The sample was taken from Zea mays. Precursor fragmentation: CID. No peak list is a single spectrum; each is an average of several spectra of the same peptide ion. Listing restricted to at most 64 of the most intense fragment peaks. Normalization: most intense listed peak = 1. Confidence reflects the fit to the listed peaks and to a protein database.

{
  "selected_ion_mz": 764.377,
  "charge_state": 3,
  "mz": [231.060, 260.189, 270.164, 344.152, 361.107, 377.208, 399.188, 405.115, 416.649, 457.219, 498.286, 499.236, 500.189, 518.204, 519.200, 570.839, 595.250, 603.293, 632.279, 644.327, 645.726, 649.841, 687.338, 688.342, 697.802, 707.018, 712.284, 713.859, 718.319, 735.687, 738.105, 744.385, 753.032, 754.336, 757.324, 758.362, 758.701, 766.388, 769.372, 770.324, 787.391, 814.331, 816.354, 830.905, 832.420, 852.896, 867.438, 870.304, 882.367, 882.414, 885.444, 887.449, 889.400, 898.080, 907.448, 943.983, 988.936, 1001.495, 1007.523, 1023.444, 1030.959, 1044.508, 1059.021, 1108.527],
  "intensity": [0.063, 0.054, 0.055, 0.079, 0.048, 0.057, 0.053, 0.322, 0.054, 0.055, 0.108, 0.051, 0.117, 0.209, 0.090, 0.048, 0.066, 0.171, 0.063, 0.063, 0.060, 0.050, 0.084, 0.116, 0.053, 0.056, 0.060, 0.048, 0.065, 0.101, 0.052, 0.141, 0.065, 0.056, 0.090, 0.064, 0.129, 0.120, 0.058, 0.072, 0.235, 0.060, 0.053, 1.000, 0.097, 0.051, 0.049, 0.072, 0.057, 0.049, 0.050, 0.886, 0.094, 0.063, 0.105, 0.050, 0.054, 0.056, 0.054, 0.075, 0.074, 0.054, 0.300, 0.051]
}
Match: SSDDLLSSISELHYVDAGLNR (near certain)
Chemical formula: C97H155N27O37; Calculated mass: 2290.1077 Da; Matched intensity: 57%; Bonds covered: 10 of 20; Order not shown by the fragments: S1-D3, S8-I9, S10-L12, V15-N20
Ions assigned:
ion	m/z
y7	744.385
y8 +Y	907.448
y9 +H	1044.508
y12 2+ +SEL	687.338
y14 2+ +SI	787.391
y15 2+ +S	830.905
y16 2+ +L	887.449
y17 2+ +L	943.983
y18 2+ +D	1001.495
b4	405.115
b5 +L	518.204
b7 +LS	718.319
b20 2+	1059.021
b5-H2O	500.189
p-H2O 3+	758.362
p-NH3 3+	758.701
int DD	231.060
int DDLL	457.219
b5 M+1	519.200